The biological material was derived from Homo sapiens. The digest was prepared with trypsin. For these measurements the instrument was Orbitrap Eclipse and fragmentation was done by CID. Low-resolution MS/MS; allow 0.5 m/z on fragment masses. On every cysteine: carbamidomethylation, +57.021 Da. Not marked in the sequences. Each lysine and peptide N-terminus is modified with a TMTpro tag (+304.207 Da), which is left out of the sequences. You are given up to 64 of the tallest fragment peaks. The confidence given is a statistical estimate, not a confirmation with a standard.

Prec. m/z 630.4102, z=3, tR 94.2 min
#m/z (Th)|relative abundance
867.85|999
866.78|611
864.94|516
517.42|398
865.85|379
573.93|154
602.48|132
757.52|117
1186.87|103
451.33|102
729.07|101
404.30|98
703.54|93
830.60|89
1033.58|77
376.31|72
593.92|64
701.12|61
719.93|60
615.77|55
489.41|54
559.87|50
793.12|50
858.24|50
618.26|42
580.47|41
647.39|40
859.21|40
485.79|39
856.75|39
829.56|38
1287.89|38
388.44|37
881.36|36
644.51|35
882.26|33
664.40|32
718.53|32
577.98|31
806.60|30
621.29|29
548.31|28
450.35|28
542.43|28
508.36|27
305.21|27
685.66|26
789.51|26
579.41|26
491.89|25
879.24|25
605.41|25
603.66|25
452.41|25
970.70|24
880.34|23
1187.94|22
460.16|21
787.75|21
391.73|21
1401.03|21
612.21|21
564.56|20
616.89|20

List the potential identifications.
ALLTPVAIAAGRK (99%)

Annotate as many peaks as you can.
b(3) = 602.48 | y(12)²⁺ = 757.52 | y(9) = 1186.87 | y(1) = 451.33 | b(4) = 703.54 | b(1) = 376.31 | y(9)²⁺ = 593.92 | y(11)²⁺ = 701.12 | b(12)²⁺ = 719.93 | b(2) = 489.41 | y(10) = 1287.89 | y(10)²⁺ = 644.51 | y(4)-NH3 = 718.53 | b(9)²⁺ = 577.98 | y(5) = 806.60 | b(6)²⁺ = 450.35 | b(8)²⁺ = 542.43 | y(5)-NH3 = 789.51 | b(3) isotope = 603.66 | y(1) isotope = 452.41 | b(7) = 970.70 | y(9) isotope = 1187.94 | y(11) = 1401.03

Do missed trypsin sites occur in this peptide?
1 left uncut: after R12.

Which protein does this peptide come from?
Glutathione reductase, mitochondrial (GSR, P00390), residues 380 to 392.

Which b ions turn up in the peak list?
b1, b2, b3, b4, b6, b7, b8, b9 and b12.